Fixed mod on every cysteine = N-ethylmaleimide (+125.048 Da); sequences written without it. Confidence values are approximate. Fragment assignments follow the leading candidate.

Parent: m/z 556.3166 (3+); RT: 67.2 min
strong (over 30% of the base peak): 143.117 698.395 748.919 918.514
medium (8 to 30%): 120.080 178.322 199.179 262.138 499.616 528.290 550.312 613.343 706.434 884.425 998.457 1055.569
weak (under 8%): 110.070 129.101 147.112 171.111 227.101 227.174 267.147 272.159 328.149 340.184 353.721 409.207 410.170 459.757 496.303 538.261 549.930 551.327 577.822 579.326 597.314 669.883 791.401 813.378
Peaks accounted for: 496.303 is y4, 706.434 is y6 +PL, 353.721 is y6++, 918.514 is y8 +PD, 459.757 is y8++, 1055.569 is y9 +H, 528.290 is y9++, 577.822 is y10++ +V, 613.343 is y11++ +A, 669.883 is y12++ +L, 698.395 is y13++ +G, 748.919 is y14++ +T, 499.616 is y14+++, 171.111 is b2 +GI, 272.159 is b3 +T, 143.117 is a2, 550.312 is parent-H2O+++, 110.070 is Imm-H
First choice: GITGLAVHPDPLHALR 99%
Molecular formula: C75H123N23O20
Calculated mass: 1665.9315 Da
Share of listed intensity explained: 68%
Bond coverage: 9 of 15
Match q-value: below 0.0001
Termini: one end was not made by the enzyme

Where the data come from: The study's record names Yarrowia lipolytica and Rhodotorula toruloides. Recorded for this sample: strain: IFO0880; material: cells; method: label-free data-dependent acquisition, Orbitrap Fusion Lumos. Digestion enzyme: trypsin. MS/MS fragmentation: HCD.